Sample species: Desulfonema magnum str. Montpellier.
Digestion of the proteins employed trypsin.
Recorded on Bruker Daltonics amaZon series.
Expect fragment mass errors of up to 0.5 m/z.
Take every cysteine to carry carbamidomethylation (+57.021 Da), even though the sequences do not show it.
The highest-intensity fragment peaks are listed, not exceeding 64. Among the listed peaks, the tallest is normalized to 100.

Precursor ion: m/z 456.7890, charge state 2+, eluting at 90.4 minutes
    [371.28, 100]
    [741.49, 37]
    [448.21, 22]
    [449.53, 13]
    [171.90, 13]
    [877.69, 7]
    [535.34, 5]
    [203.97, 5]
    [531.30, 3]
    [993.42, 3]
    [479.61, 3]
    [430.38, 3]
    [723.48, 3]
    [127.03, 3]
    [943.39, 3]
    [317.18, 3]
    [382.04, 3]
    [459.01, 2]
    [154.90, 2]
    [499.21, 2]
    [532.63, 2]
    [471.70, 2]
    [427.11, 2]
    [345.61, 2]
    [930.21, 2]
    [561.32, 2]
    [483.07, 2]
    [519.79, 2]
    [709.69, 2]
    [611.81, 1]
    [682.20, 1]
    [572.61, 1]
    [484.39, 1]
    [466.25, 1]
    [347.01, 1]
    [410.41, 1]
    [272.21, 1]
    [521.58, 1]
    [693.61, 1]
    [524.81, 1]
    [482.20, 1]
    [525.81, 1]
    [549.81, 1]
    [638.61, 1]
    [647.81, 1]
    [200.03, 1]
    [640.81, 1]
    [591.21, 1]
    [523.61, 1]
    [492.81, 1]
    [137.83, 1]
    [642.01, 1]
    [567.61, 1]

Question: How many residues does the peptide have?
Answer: Length: 9 residues.

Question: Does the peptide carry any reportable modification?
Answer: None to report.

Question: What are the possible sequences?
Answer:
* GNPLTLLGK (0.99)

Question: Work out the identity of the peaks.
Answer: 154.90 -> b2-NH3 | 171.90 -> b2 | 203.97 -> y2 | 317.18 -> y3 | 371.28 -> y7(2+) | 382.04 -> b4 | 430.38 -> y4 | 531.30 -> y5 | 723.48 -> y7-H2O | 741.49 -> y7

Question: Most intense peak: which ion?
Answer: The peak at m/z 371.28 belongs to y7(2+), i.e. the last 7 residues (PLTLLGK), charge 2+.

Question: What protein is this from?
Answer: Thiol peroxidase (tpx, A0A975GLF5), residues 12 to 20.